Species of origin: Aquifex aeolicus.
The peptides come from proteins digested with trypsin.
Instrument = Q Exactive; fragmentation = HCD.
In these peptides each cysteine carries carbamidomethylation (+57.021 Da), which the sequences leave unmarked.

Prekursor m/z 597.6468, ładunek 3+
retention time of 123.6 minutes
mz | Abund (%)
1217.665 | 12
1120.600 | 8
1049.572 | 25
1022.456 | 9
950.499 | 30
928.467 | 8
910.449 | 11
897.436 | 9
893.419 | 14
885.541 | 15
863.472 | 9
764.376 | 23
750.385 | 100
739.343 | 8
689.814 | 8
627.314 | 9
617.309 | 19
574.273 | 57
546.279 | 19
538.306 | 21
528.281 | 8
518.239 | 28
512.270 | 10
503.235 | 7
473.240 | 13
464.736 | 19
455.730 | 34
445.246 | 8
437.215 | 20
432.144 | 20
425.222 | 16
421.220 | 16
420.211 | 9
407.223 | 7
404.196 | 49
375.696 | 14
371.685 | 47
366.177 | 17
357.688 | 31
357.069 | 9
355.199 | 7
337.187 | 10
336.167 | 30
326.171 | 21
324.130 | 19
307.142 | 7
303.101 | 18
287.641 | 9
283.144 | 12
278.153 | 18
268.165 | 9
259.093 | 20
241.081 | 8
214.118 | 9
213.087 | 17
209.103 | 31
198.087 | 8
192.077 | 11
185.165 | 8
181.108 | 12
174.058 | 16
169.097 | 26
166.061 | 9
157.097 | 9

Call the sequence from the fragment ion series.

The neutral mass is 1789.919 Da for the 3+ precursor at m/z 597.6468.

Stepping through the y ions from the C-terminus, beginning from water plus a proton (19.018):
y2 278.153: +259.135 = a gap that could be K + M
y3 425.222: +147.069 = F
y4 538.306: +113.084 = L/I
y6 750.385: +212.079 = a gap that could be D + P
y7 863.472: +113.087 = L/I
y8 950.499: +87.027 = S
y9 1049.572: +99.073 = V
y10 1120.600: +71.028 = A
y11 1217.665: +97.065 = P
From the last y ion up to MH+: 573.26 = a gap, not read here

Series: b; read from: N-terminus; start: a proton (1.007):
b2 209.103: +208.096 = a gap that could be A + H
b3 324.130: +115.027 = D
b4 437.215: +113.085 = L/I
b5 574.273: +137.058 = H
b? 928.467: +354.194 = a gap, not read here

Reading, N- to C-terminus: [gap 208.096]DLHPAVSL[gap 212.079]LF[gap 259.135] (unresolved stretches are given as masses). L = Leu or Ile.

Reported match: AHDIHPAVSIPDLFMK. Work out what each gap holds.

AH accounts for the 208.096 gap (calc. 208.096).
PD accounts for the 212.079 gap (calc. 212.080).
MK accounts for the 259.135 gap (calc. 259.135).
The whole peptide comes to 1789.919 Da, against 1789.919 measured.

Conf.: near certain, 99%
Assignments: 169.097: internal PA; 181.108: a2; 209.103: b2; 213.087: internal PD; 268.165: internal PAV; 278.153: y2; 287.641: b5++; 324.130: b3; 326.171: internal IPD; 336.167: b6++; 355.199: internal PAVS; 366.177: internal HDI; 371.685: b7++; 375.696: y6++; 421.220: b8++; 425.222: y3; 437.215: b4; 455.730: b9-H2O++; 464.736: b9++; 473.240: internal PDLF; 503.235: internal HDIH; 512.270: b10-H2O++; 528.281: y14+++; 538.306: y4; 546.279: a5; 574.273: b5; 627.314: b12++; 750.385: y6; 863.472: y7; 910.449: b9-H2O; 928.467: b9; 950.499: y8; 1049.572: y9; 1120.600: y10; 1217.665: y11